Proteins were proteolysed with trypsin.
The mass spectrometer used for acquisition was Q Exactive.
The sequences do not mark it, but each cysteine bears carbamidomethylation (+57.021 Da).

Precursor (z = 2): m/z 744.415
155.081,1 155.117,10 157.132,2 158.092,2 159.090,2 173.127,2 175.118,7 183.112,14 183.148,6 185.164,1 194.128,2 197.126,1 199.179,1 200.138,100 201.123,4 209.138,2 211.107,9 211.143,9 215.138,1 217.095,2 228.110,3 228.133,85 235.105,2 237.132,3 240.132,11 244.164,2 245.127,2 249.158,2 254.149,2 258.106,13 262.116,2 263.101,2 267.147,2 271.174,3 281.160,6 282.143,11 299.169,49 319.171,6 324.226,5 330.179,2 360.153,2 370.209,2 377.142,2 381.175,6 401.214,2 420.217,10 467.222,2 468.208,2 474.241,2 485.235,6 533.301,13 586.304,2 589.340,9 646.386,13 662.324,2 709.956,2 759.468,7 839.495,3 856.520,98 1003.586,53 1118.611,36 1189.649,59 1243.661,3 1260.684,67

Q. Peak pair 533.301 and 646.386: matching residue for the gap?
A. The gap amounts to 113.085; the matching residue is leucine or isoleucine (L/I) at residue mass 113.084.

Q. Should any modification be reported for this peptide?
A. The answer is no.

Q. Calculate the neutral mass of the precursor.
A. The value is 1486.815 Da, the product of (m/z − 1.00728) and 2.

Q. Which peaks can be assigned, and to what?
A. y1 at 175.12, y3 at 319.17, y4 at 420.22, y5 at 533.30, y6 at 646.39, y7 at 759.47, y8 at 856.52, y9 at 1003.59, y10 at 1118.61, y11 at 1189.65, y12 at 1260.68, b2 at 228.13, b3 at 299.17, b4 at 370.21, b5 at 485.24, y1-NH3 at 158.09, y8-NH3 at 839.50, y12-NH3 at 1243.66, b2-NH3 at 211.11, b3-H2O at 281.16, b3-NH3 at 282.14, b5-H2O at 467.22, b5-NH3 at 468.21, a2 at 200.14, a3 at 271.17, PI-CO internal at 183.15, LT-H2O internal at 197.13, PI internal at 211.14, LT internal at 215.14, DF-CO internal at 235.11, FP internal at 245.13, AAD internal at 258.11, DF internal at 263.10, PII internal at 324.23, DFP internal at 360.15

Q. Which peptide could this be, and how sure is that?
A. NLAADFPIILTSGR (99%)

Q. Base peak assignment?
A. The peak at m/z 200.138 is a2: the first 2 residues (NL), charge 1+, minus CO.

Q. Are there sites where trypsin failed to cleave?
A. No missed cleavages.